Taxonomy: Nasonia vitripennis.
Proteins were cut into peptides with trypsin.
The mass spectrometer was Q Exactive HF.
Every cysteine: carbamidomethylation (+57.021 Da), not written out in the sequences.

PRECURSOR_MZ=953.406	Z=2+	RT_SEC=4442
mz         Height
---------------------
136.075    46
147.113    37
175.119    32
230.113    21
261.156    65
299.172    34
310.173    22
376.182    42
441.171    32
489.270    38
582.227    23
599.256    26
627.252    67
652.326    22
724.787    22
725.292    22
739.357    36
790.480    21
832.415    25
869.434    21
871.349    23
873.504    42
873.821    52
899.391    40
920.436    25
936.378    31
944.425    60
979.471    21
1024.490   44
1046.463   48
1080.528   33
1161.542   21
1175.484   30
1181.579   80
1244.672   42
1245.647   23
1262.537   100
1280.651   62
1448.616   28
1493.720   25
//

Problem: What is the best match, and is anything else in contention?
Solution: {"QTNNWSEFCSYLDNK": 0.99}

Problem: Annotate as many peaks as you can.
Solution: 147.113 is y1; 261.156 is y2; 376.182 is y3; 489.270 is y4; 652.326 is y5; 739.357 is y6; 899.391 is y7; 1046.463 is y8; 1262.537 is y10; 1448.616 is y11; 230.113 is b2; 441.171 is b4-NH3; 627.252 is b5-NH3; 136.075 is Y immonium

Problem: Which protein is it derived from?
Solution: Bifunctional glutamate/proline--tRNA ligase (A0A7M7QFY7), residues 1614 to 1628.

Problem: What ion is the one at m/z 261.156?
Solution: The ion y2 accounts for m/z 261.156: the last 2 residues (NK), charge 1+.